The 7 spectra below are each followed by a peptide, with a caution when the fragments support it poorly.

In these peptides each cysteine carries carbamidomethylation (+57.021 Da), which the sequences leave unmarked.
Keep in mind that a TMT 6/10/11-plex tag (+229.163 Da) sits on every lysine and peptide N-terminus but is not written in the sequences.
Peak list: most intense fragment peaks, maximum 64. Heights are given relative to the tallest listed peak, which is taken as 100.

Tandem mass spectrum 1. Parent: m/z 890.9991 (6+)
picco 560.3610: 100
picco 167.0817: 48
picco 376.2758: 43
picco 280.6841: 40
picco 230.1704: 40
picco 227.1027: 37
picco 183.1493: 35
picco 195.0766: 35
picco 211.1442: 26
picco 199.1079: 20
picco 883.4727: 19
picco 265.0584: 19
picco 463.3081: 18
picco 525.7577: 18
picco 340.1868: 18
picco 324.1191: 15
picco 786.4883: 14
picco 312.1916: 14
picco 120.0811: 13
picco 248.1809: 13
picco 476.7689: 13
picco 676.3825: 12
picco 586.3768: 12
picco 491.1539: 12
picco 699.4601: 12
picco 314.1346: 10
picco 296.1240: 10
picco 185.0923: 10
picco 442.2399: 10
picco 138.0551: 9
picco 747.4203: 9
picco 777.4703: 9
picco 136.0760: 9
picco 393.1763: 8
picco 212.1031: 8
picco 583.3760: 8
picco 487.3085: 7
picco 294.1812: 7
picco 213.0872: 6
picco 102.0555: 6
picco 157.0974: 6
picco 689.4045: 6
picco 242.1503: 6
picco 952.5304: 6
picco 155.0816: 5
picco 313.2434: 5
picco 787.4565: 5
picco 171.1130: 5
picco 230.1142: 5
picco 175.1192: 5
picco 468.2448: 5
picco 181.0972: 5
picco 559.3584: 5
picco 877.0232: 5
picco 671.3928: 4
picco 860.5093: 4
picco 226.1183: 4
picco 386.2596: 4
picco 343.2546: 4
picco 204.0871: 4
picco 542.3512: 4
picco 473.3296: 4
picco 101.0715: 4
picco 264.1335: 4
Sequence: unassigned

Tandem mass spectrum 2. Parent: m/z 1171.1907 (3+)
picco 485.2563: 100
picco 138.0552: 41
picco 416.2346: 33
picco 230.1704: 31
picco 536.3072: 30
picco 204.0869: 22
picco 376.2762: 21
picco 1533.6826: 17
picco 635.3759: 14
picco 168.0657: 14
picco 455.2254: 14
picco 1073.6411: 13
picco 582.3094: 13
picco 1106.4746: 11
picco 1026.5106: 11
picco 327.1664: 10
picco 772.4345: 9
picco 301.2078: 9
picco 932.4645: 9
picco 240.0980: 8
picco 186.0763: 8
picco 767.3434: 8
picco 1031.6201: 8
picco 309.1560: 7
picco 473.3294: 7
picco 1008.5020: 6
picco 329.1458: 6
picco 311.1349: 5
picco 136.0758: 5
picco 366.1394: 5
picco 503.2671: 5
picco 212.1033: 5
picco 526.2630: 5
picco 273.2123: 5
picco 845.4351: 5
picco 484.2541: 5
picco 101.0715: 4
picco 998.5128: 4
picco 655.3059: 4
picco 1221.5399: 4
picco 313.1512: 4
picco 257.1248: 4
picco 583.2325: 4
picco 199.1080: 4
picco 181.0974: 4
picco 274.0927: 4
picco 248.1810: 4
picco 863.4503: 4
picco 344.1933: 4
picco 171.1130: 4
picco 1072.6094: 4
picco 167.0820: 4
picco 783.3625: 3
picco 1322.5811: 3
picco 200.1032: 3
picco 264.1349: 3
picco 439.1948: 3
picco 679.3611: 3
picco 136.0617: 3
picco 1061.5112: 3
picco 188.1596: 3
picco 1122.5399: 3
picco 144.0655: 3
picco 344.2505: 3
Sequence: no peptide assigned

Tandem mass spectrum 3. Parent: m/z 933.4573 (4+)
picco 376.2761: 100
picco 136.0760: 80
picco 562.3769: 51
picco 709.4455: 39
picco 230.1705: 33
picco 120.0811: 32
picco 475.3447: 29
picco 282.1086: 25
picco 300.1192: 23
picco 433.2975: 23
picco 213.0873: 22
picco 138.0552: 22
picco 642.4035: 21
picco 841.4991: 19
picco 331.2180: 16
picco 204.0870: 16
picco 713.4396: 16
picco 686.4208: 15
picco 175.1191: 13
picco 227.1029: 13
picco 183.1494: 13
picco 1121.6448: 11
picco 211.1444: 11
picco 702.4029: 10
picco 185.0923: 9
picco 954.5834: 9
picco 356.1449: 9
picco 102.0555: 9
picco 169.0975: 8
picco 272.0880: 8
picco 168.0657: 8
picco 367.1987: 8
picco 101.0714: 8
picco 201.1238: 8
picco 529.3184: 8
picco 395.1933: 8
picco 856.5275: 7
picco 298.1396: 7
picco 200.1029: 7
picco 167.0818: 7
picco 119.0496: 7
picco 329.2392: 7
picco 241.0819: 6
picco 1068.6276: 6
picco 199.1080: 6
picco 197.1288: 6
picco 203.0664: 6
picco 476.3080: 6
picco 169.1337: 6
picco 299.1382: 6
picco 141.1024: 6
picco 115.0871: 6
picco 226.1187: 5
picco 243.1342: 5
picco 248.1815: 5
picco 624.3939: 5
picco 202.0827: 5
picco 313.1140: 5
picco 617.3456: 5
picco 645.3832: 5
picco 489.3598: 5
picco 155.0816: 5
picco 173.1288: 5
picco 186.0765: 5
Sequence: no confident match

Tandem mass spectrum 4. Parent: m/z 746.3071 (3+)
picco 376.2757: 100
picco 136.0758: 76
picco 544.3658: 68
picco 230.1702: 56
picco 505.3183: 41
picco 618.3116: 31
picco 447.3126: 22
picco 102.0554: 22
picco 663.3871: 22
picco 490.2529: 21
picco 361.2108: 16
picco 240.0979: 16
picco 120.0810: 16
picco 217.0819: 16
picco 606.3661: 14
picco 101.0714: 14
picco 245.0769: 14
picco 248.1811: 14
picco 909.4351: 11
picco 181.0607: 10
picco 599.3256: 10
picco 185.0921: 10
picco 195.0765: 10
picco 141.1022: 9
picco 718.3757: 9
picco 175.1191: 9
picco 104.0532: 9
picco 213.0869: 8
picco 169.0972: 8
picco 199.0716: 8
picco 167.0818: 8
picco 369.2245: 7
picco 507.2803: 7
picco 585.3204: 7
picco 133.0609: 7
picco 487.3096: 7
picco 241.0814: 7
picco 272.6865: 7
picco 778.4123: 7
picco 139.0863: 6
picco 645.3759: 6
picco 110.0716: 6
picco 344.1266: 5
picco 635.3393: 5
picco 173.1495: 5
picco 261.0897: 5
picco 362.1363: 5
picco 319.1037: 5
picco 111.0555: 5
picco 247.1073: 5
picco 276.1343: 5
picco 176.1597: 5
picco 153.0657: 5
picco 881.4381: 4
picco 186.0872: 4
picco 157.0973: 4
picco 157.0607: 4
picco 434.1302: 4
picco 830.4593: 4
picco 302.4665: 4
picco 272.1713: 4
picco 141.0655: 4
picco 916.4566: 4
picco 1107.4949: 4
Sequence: MEQQYES(+79.97)SS(+79.97)DGTEK - 0.35; or MEQQYES(+79.97)S(+79.97)SDGTEK - 0.35; or MEQQYESS(+79.97)S(+79.97)DGTEK - 0.25
Assignments (top candidate):
picco 376.2757: 100 "y1"
picco 136.0758: 76 "Imm-Y"
picco 544.3658: 68 "?"
picco 230.1702: 56 "tag ion"
picco 505.3183: 41 "y2"
picco 618.3116: 31 "b3"
picco 447.3126: 22 "?"
picco 102.0554: 22 "Imm-E"
picco 663.3871: 22 "y4"
picco 490.2529: 21 "b2"
picco 361.2108: 16 "b1"
picco 240.0979: 16 "?"
picco 120.0810: 16 "?"
picco 217.0819: 16 "?"
picco 606.3661: 14 "y3"
picco 101.0714: 14 "Imm-Q"
picco 245.0769: 14 "?"
picco 248.1811: 14 "?"
picco 909.4351: 11 "b5"
picco 181.0607: 10 "?"
picco 599.3256: 10 "?"
picco 185.0921: 10 "?"
picco 195.0765: 10 "?"
picco 141.1022: 9 "?"
picco 718.3757: 9 "?"
picco 175.1191: 9 "?"
picco 104.0532: 9 "Imm-M"
picco 213.0869: 8 "?"
picco 169.0972: 8 "?"
picco 199.0716: 8 "?"
picco 167.0818: 8 "?"
picco 369.2245: 7 "?"
picco 507.2803: 7 "?"
picco 585.3204: 7 "?"
picco 133.0609: 7 "?"
picco 487.3096: 7 "y2-18"
picco 241.0814: 7 "?"
picco 272.6865: 7 "?"
picco 778.4123: 7 "y5"
picco 139.0863: 6 "?"
picco 645.3759: 6 "y4-18"
picco 110.0716: 6 "?"
picco 344.1266: 5 "?"
picco 635.3393: 5 "?"
picco 173.1495: 5 "?"
picco 261.0897: 5 "?"
picco 362.1363: 5 "?"
picco 319.1037: 5 "?"
picco 111.0555: 5 "?"
picco 247.1073: 5 "?"
picco 276.1343: 5 "?"
picco 176.1597: 5 "?"
picco 153.0657: 5 "?"
picco 881.4381: 4 "a5"
picco 186.0872: 4 "?"
picco 157.0973: 4 "?"
picco 157.0607: 4 "?"
picco 434.1302: 4 "?"
picco 830.4593: 4 "?"
picco 302.4665: 4 "?"
picco 272.1713: 4 "?"
picco 141.0655: 4 "?"
picco 916.4566: 4 "?"
picco 1107.4949: 4 "b7-98"

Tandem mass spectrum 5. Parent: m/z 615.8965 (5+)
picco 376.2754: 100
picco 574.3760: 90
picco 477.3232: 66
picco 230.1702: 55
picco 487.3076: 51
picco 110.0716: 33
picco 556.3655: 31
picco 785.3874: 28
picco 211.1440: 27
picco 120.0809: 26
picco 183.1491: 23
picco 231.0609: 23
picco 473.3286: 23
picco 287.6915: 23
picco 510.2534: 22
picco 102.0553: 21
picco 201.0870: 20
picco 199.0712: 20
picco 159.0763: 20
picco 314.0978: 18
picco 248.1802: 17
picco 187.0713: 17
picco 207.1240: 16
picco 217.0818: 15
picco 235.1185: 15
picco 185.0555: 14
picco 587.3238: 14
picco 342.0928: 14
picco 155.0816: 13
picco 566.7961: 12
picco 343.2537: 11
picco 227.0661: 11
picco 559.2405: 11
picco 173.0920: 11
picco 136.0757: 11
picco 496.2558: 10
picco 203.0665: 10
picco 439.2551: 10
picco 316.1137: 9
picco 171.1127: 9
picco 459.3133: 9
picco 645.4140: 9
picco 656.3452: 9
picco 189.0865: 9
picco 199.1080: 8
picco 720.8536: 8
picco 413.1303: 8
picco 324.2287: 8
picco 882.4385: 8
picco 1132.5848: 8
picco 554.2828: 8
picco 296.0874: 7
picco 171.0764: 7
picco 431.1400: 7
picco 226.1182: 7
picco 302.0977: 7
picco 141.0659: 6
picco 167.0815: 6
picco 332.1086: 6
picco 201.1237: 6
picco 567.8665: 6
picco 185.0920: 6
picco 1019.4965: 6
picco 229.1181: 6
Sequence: IEDS(+79.97)EPHIPLIDDTDAEDDAPTK as its M+1 isotope - 0.99
Assignments:
picco 376.2754: 100 "y1"
picco 574.3760: 90 "y3"
picco 477.3232: 66 "y2"
picco 230.1702: 55 "tag ion"
picco 487.3076: 51 "?"
picco 110.0716: 33 "Imm-H"
picco 556.3655: 31 "y3-18"
picco 785.3874: 28 "b5-98"
picco 211.1440: 27 "int IP"
picco 120.0809: 26 "?"
picco 183.1491: 23 "int IP-28"
picco 231.0609: 23 "int DD"
picco 473.3286: 23 "?"
picco 287.6915: 23 "y3^2"
picco 510.2534: 22 "b7-98^2"
picco 102.0553: 21 "Imm-E"
picco 201.0870: 20 "int AE"
picco 199.0712: 20 "int DT-18"
picco 159.0763: 20 "int DA-28"
picco 314.0978: 18 "int DDT-18"
picco 248.1802: 17 "?"
picco 187.0713: 17 "int DA"
picco 207.1240: 16 "int PH-28"
picco 217.0818: 15 "int DT"
picco 235.1185: 15 "int PH"
picco 185.0555: 14 "?"
picco 587.3238: 14 "b3"
picco 342.0928: 14 "?"
picco 155.0816: 13 "?"
picco 566.7961: 12 "b8-98^2"
picco 343.2537: 11 "b1"
picco 227.0661: 11 "?"
picco 559.2405: 11 "b7^2"
picco 173.0920: 11 "int AE-28"
picco 136.0757: 11 "?"
picco 496.2558: 10 "?"
picco 203.0665: 10 "int DD-28"
picco 439.2551: 10 "int PLID"
picco 316.1137: 9 "int DAE"
picco 171.1127: 9 "int PT-28"
picco 459.3133: 9 "y2-18"
picco 645.4140: 9 "y4"
picco 656.3452: 9 "b4-98"
picco 189.0865: 9 "int DT-28"
picco 199.1080: 8 "int PT"
picco 720.8536: 8 "b10^2"
picco 413.1303: 8 "?"
picco 324.2287: 8 "int IPL"
picco 882.4385: 8 "b6-98"
picco 1132.5848: 8 "b8-98"
picco 554.2828: 8 "int PLIDD"
picco 296.0874: 7 "?"
picco 171.0764: 7 "?"
picco 431.1400: 7 "int DAED"
picco 226.1182: 7 "?"
picco 302.0977: 7 "int DDA"
picco 141.0659: 6 "?"
picco 167.0815: 6 "?"
picco 332.1086: 6 "int DDT"
picco 201.1237: 6 "int ID-28"
picco 567.8665: 6 "?"
picco 185.0920: 6 "?"
picco 1019.4965: 6 "b7-98"
picco 229.1181: 6 "int ID"

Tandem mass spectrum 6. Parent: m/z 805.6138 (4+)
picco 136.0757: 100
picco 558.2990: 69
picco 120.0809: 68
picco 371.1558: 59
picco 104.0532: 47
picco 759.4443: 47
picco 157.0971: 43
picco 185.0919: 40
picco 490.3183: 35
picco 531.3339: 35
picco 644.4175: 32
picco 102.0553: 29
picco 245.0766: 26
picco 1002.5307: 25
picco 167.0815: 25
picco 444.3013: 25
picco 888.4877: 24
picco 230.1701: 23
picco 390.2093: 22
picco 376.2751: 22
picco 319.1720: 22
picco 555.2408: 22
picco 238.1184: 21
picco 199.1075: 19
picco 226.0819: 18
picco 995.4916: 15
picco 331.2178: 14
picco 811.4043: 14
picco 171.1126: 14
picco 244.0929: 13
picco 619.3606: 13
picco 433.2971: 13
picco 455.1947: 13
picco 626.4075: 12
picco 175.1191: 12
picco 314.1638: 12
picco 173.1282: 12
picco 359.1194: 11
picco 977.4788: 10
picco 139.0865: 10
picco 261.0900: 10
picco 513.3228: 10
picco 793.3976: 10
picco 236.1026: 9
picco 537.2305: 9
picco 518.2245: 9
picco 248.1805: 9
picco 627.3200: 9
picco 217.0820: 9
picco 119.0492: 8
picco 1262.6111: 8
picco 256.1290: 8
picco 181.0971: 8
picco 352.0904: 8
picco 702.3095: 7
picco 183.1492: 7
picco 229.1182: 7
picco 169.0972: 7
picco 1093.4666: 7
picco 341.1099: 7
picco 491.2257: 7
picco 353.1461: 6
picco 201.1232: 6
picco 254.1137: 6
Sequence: TISIDENMEPSPTGDFYPSPSS(+79.97)PAAGSR - 0.98
Assignments:
picco 136.0757: 100 "Imm-Y"
picco 558.2990: 69 "y6"
picco 120.0809: 68 "Imm-F"
picco 371.1558: 59 "int PTGD"
picco 104.0532: 47 "Imm-M"
picco 759.4443: 47 "b5"
picco 157.0971: 43 "int PS-28"
picco 185.0919: 40 "int PS"
picco 490.3183: 35 "?"
picco 531.3339: 35 "b3"
picco 644.4175: 32 "b4"
picco 102.0553: 29 "Imm-E"
picco 245.0766: 26 "int DE"
picco 1002.5307: 25 "b7"
picco 167.0815: 25 "int PS-18"
picco 444.3013: 25 "b2"
picco 888.4877: 24 "b6"
picco 230.1701: 23 "tag ion"
picco 390.2093: 22 "y4"
picco 376.2751: 22 "?"
picco 319.1720: 22 "y3"
picco 555.2408: 22 "int PSPTGD"
picco 238.1184: 21 "int PTG-18"
picco 199.1075: 19 "int PT"
picco 226.0819: 18 "int EN-18"
picco 995.4916: 15 "y11-98"
picco 331.2178: 14 "b1"
picco 811.4043: 14 "y9-98"
picco 171.1126: 14 "int PT-28"
picco 244.0929: 13 "int EN"
picco 619.3606: 13 "?"
picco 433.2971: 13 "?"
picco 455.1947: 13 "y9^2"
picco 626.4075: 12 "b4-18"
picco 175.1191: 12 "y1"
picco 314.1638: 12 "y7-98^2"
picco 173.1282: 12 "int IS-28"
picco 359.1194: 11 "int DEN"
picco 977.4788: 10 "?"
picco 139.0865: 10 "?"
picco 261.0900: 10 "int ME"
picco 513.3228: 10 "b3-18"
picco 793.3976: 10 "?"
picco 236.1026: 9 "?"
picco 537.2305: 9 "?"
picco 518.2245: 9 "int PTGDF"
picco 248.1805: 9 "?"
picco 627.3200: 9 "y7-98"
picco 217.0820: 9 "int DE-28"
picco 119.0492: 8 "?"
picco 1262.6111: 8 "b9"
picco 256.1290: 8 "int PTG"
picco 181.0971: 8 "int PT-18"
picco 352.0904: 8 "int PSS(+79.97)"
picco 702.3095: 7 "y13^2"
picco 183.1492: 7 "?"
picco 229.1182: 7 "int ID"
picco 169.0972: 7 "int PA"
picco 1093.4666: 7 "y11"
picco 341.1099: 7 "int DEN-18"
picco 491.2257: 7 "?"
picco 353.1461: 6 "?"
picco 201.1232: 6 "int IS"
picco 254.1137: 6 "?"

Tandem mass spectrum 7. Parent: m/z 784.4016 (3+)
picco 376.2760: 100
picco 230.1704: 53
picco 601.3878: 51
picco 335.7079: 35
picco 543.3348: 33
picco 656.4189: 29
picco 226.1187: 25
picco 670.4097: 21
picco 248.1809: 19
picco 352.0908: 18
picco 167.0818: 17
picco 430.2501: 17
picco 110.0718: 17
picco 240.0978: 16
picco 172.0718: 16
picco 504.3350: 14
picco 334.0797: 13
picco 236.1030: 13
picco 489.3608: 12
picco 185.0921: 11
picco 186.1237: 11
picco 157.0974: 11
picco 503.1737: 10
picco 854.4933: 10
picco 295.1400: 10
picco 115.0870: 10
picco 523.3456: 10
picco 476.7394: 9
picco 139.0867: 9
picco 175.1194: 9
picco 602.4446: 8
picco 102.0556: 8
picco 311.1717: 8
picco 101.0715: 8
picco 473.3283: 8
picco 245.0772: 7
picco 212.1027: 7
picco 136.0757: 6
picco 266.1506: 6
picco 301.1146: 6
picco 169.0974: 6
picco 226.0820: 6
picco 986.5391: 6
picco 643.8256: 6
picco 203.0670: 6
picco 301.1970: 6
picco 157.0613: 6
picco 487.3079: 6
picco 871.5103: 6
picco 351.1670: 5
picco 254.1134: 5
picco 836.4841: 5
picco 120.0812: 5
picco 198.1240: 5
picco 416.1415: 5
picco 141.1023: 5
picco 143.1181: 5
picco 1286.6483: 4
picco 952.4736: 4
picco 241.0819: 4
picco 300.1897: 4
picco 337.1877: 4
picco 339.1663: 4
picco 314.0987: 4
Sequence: AELLQSDENGIPSS(+79.97)PQK - 0.95
Assignments:
picco 376.2760: 100 "y1"
picco 230.1704: 53 "tag ion"
picco 601.3878: 51 "y3"
picco 335.7079: 35 "y4-98^2"
picco 543.3348: 33 "b3"
picco 656.4189: 29 "b4"
picco 226.1187: 25 "int PQ"
picco 670.4097: 21 "y4-98"
picco 248.1809: 19 "?"
picco 352.0908: 18 "int PSS(+79.97)"
picco 167.0818: 17 "int PS-18"
picco 430.2501: 17 "b2"
picco 110.0718: 17 "?"
picco 240.0978: 16 "?"
picco 172.0718: 16 "int NG"
picco 504.3350: 14 "y2"
picco 334.0797: 13 "int PSS(+79.97)-18"
picco 236.1030: 13 "?"
picco 489.3608: 12 "?"
picco 185.0921: 11 "int PS"
picco 186.1237: 11 "?"
picco 157.0974: 11 "int PS-28"
picco 503.1737: 10 "?"
picco 854.4933: 10 "?"
picco 295.1400: 10 "?"
picco 115.0870: 10 "?"
picco 523.3456: 10 "?"
picco 476.7394: 9 "y6^2"
picco 139.0867: 9 "?"
picco 175.1194: 9 "?"
picco 602.4446: 8 "?"
picco 102.0556: 8 "Imm-E"
picco 311.1717: 8 "?"
picco 101.0715: 8 "Imm-Q"
picco 473.3283: 8 "?"
picco 245.0772: 7 "int DE"
picco 212.1027: 7 "?"
picco 136.0757: 6 "?"
picco 266.1506: 6 "?"
picco 301.1146: 6 "int ENG"
picco 169.0974: 6 "?"
picco 226.0820: 6 "?"
picco 986.5391: 6 "b7"
picco 643.8256: 6 "?"
picco 203.0670: 6 "int SD"
picco 301.1970: 6 "?"
picco 157.0613: 6 "?"
picco 487.3079: 6 "y2-17"
picco 871.5103: 6 "b6"
picco 351.1670: 5 "?"
picco 254.1134: 5 "?"
picco 836.4841: 5 "?"
picco 120.0812: 5 "?"
picco 198.1240: 5 "int PQ-28"
picco 416.1415: 5 "int DENG"
picco 141.1023: 5 "?"
picco 143.1181: 5 "?"
picco 1286.6483: 4 "b10"
picco 952.4736: 4 "y6"
picco 241.0819: 4 "?"
picco 300.1897: 4 "?"
picco 337.1877: 4 "?"
picco 339.1663: 4 "?"
picco 314.0987: 4 "?"

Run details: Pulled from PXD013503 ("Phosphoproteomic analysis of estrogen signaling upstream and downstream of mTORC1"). The biological material was derived from Homo sapiens. Mass spectrometer used: Q Exactive.